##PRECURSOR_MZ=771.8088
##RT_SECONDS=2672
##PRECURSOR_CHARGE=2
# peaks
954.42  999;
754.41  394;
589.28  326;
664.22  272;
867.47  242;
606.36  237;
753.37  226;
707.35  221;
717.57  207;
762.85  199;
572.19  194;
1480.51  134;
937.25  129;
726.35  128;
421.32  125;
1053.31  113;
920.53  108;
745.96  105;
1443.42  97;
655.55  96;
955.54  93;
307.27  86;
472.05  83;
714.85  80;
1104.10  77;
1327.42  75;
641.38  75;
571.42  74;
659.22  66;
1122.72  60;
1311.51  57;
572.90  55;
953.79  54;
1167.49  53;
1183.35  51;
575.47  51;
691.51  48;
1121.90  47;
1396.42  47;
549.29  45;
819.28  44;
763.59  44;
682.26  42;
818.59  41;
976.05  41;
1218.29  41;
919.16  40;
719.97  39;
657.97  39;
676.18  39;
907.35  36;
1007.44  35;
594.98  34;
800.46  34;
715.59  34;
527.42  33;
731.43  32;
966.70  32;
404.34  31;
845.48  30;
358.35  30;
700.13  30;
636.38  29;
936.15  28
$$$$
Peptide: NTC[Carbamidomethyl]NVSC[Carbamidomethyl]TGQNC[Carbamidomethyl]K [almost certain]
Matched intensity: 62% | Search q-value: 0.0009 | From protein: Spider silk-constituting element SpiCE-NMa2A5 (SpiCE-NMa2A5, A0A8X6USZ9) | Protein's organism: Nephila pilipes | Order not shown by the fragments: none
Peak assignments: 307.27 y_2+ | 421.32 y_3+ | 549.29 y_4+ | 606.36 y_5+ | 707.35 y_6+ | 867.47 y_7+ | 954.42 y_8+ | 1053.31 y_9+ | 527.42 y_9++ | 1167.49 y_10+ | 1327.42 y_11+ | 664.22 y_11++ | 714.85 y_12++ | 589.28 b_5+ | 676.18 b_6+ | 937.25 b_8+ | 1396.42 b_12+ | 404.34 y_3-NH3+ | 655.55 y_11-H2O++ | 358.35 b_3-H2O+ | 472.05 b_4-H2O+ | 571.42 b_5-H2O+ | 572.19 b_5-NH3+ | 659.22 b_6-NH3+ | 819.28 b_7-NH3+ | 920.53 b_8-NH3+ | 762.85 precursor-H2O++ | 955.54 y_8+ 13C

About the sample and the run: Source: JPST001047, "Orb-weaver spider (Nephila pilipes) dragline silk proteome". The sample analysed here came from Nephila pilipes. Experimental condition: material: dragline silk. The protease used was trypsin. What were the spectra measured on? LTQ Orbitrap. Fragment m/z values are accurate only to about 0.5.